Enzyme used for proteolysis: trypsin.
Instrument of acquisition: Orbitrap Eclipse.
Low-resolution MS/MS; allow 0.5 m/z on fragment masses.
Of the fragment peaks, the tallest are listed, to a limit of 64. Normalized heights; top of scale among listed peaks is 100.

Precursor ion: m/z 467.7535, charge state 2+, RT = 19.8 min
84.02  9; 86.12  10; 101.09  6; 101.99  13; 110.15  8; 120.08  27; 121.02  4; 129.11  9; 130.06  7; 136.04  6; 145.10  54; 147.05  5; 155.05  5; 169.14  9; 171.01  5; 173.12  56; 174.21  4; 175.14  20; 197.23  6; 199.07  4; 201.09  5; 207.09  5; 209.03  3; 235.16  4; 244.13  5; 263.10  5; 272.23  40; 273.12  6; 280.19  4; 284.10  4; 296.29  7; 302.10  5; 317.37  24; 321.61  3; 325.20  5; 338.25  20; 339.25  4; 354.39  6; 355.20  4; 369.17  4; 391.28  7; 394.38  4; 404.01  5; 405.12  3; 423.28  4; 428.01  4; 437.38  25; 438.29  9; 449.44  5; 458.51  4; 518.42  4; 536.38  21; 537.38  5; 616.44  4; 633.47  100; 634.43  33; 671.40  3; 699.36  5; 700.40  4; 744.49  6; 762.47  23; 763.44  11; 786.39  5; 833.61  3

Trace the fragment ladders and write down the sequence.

For precursor m/z 467.7535 and charge 2+: neutral mass 933.492 Da.

Reading the y ions from the C-terminus, with water plus a proton (19.018) as the start:
y1 175.14: +156.12 = R
y2 338.25: +163.11 = Y
y3 437.38: +99.13 = V
y4 536.38: +99.00 = V
y5 633.47: +97.09 = P
y6 762.47: +129.00 = E
The last y ion falls 172.03 short of MH+, which corresponds to a gap (could be A + T, or D + G, in either order)

b series read N-terminus first; origin at a proton (1.007):
b2 173.12: +172.11 = a gap (could be A + T, or D + G, in either order)
b3 302.10: +128.98 = E

Reading, N- to C-terminus: (172.11 Da)EPVVYR (unresolved stretches are given as masses).

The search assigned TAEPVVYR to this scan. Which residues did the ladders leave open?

The gap of 172.11 is TA, calculated 172.085.
Its calculated mass is 933.492 Da, and the precursor gives 933.492.

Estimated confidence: firm, 99%
Fragment assignments: 136.04: Y immonium; 145.10: a2; 155.05: b2-H2O; 173.12: b2; 175.14: y1; 284.10: b3-H2O; 302.10: b3; 317.37: y5++; 338.25: y2; 437.38: y3; 438.29: y3 isotope; 536.38: y4; 537.38: y4 isotope; 616.44: y5-NH3; 633.47: y5; 634.43: y5 isotope; 744.49: y6-H2O; 762.47: y6; 763.44: y6 isotope